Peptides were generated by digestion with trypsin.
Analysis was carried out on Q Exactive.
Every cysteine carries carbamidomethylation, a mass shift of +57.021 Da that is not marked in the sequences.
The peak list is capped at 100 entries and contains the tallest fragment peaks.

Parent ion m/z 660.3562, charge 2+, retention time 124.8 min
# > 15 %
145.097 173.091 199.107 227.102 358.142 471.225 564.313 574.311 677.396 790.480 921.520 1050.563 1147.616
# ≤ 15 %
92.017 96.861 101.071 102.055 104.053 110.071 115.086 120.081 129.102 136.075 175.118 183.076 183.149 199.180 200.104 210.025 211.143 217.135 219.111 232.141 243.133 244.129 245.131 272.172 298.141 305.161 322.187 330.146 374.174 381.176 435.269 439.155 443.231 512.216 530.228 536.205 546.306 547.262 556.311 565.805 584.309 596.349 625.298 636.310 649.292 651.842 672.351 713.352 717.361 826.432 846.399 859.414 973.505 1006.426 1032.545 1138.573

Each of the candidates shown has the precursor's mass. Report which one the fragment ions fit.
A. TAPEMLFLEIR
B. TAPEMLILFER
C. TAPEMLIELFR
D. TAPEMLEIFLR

Option C.

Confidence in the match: 99%
Matched peaks: 175.118 y1 | 322.187 y2 | 435.269 y3 | 564.313 y4 | 677.396 y5 | 790.480 y6 | 921.520 y7 | 1050.563 y8 | 1147.616 y9 | 574.311 y9++ | 173.091 b2 | 530.228 b5 | 305.161 y2-NH3 | 546.306 y4-H2O | 1032.545 y8-H2O | 381.176 b4-H2O | 512.216 b5-H2O | 625.298 b6-H2O | 145.097 a2 | 651.842 precursor-NH3++ | 199.107 internal-PE-CO | 217.135 internal-ML-CO | 227.102 internal-PE | 243.133 internal-IE | 245.131 internal-ML | 298.141 internal-APE | 358.142 internal-PEM | 374.174 internal-EML | 471.225 internal-PEML | 584.309 internal-PEMLI | 713.352 internal-PEMLIE | 102.055 Imm-E | 104.053 Imm-M | 120.081 Imm-F